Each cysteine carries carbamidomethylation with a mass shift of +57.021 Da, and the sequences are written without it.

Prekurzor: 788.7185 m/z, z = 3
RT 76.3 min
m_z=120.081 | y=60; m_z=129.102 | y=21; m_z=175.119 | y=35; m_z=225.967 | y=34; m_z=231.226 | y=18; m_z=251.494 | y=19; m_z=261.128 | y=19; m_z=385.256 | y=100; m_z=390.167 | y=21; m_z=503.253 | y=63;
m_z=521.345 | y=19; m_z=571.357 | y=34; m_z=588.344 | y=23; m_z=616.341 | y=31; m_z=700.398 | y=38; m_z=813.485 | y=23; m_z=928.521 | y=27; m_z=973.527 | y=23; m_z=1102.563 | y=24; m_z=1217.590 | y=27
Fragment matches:
175.12	y1 +R
385.26	y3 +PI
571.36	y5 +SV
700.40	y6 +E
813.49	y7 +L
973.53	y8 +C
1102.56	y9 +E
1217.59	y10 +D
261.13	b2 +M(+15.99)L
390.17	b3 +E
503.25	b4 +L
616.34	b5 +I
588.34	a5
120.08	F immonium
Best candidate: M(+15.99)LELIPSFAEDECLESVPIR
How sure: 99%
Also possible: -
Mods: oxidation on M1 | Chemical formula: C103H166N24O35S2 | Calculated mass: 2363.1389 Da | Mass error: -2.2 ppm | Share of listed intensity explained: 79% | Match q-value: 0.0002

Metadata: This sample is of Scophthalmus maximus origin. Sample conditions: material: liver lipid droplets; time: 48 hours post-injection; treatment: PBS injection (control). The protease here was trypsin. Fragment spectra were generated by HCD and measured on Q Exactive HF.